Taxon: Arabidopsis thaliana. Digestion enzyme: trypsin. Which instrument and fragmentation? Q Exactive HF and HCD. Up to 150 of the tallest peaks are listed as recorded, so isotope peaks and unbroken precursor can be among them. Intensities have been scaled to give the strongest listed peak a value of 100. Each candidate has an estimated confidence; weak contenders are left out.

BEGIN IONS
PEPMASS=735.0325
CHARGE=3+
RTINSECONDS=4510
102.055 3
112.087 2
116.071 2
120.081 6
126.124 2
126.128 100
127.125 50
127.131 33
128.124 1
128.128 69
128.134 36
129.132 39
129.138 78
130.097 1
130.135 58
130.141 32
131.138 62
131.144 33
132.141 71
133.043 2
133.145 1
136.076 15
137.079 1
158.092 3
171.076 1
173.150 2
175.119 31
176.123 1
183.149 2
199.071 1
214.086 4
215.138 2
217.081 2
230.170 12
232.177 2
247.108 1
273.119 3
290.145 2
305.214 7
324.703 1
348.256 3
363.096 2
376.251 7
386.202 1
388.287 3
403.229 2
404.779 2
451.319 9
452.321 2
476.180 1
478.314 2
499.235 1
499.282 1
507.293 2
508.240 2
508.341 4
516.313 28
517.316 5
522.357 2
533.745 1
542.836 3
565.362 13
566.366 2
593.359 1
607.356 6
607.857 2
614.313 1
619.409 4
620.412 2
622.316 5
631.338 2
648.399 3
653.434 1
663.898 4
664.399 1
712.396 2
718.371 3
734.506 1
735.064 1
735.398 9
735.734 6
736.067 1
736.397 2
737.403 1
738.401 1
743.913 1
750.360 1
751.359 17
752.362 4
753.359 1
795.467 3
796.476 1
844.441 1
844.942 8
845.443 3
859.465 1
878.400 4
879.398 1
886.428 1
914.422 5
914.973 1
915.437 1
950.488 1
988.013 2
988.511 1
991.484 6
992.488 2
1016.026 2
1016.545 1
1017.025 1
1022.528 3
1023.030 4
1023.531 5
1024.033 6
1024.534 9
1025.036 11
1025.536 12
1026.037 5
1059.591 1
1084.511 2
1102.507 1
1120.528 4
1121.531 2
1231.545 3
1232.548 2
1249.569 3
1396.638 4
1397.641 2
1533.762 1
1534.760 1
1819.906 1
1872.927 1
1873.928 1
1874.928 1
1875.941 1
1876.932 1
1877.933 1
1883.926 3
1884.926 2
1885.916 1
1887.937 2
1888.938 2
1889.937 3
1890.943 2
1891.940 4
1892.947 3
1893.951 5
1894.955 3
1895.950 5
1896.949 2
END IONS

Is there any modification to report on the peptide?
Yes, the peptide is modified: a TMTpro tag on the N-terminus, oxidation on M11 and a TMTpro tag on K14.

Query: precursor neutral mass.
It comes to 2202.076 Da, via (m/z − 1.00728) × 3.

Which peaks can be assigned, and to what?
451.32 y1, 508.34 y2, 565.36 y3, 712.40 y4, 859.47 y5, 376.25 b1, 507.29 b2, 622.32 b3, 751.36 b4, 914.42 b5, 1102.51 b7, 1231.55 b8, 648.40 y4-CH4SO, 795.47 y5-CH4SO, 348.26 a1, 886.43 a5, 102.06 Imm-E, 120.08 Imm-F, 136.08 Imm-Y, 305.21 intact tag, 126.12 reporter, 126.13 reporter, 127.13 reporter, 127.13 reporter, 128.12 reporter, 128.13 reporter, 128.13 reporter, 129.13 reporter, 129.14 reporter, 130.14 reporter, 130.14 reporter, 131.14 reporter, 131.14 reporter, 132.14 reporter, 133.15 reporter, 137.08 Imm-Y isotope, 452.32 y1 isotope, 566.37 y3 isotope, 752.36 b4 isotope, 753.36 b4 2nd isotope, 796.48 y5-CH4SO isotope, 1232.55 b8 isotope

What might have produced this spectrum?
1. [+304.2071]-AMDEYTSEIFM[+15.9949]GGK[+304.2071] (prob. 99%)
Probable co-eluting peptide: [+304.2071]-AK[+304.2071]FEELC[+57.0215]SDLLDR (3+), giving 175.12 y1, 290.15 y2, 403.23 y3, 516.31 y4, 631.34 y5, 718.37 y6, 878.40 y7, 991.48 y8, 1120.53 y9, 1249.57 y10, 1396.64 y11